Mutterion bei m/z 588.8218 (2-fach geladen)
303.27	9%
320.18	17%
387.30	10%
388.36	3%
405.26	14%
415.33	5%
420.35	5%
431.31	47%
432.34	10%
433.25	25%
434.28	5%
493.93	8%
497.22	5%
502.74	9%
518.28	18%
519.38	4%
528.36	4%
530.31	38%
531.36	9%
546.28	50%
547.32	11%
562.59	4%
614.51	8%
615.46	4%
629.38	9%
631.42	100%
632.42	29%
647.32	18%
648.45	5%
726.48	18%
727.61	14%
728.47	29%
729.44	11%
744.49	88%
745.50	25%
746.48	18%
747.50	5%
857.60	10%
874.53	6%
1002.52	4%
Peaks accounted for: y2 = 303.27; b3 = 320.18; a4 = 405.26; b4-18 = 415.33; y7-18^2 = 420.35; y3 = 431.31; y3 13C = 432.34; b4 = 433.25; b4 13C = 434.28; y8-18^2 = 493.93; b5-18 = 528.36; y4 = 530.31; y4 13C = 531.36; b5 = 546.28; b5 13C = 547.32; b6-18 = 629.38; y5 = 631.42; y5 13C = 632.42; b6 = 647.32; b6 13C = 648.45; y6-18 = 726.48; b7-18 = 728.47; b7-18 13C = 729.44; y6 = 744.49; y6 13C = 745.50; b7 = 746.48; b7 13C = 747.50; y7 = 857.60; b8 = 874.53; b9 = 1002.52
Matches: {"GDFILTVQQR": "99%"}
Formula: C52H85N15O16
Monoisotopic mass: 1175.6299 Da
Precursor error: -0.7 ppm
Share of listed intensity explained: 89%
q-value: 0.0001
From protein: Malate dehydrogenase, cytoplasmic (MDH1, Q5ZME2)
Species: Gallus gallus

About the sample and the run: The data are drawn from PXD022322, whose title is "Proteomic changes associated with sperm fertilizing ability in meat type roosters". Sample origin: Gallus gallus. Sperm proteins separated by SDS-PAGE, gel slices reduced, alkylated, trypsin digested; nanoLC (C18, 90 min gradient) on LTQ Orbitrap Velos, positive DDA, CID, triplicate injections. Peptides were produced with trypsin as the protease. Instrument for these spectra: LTQ Orbitrap Velos. Fragment m/z values are accurate only to about 0.5.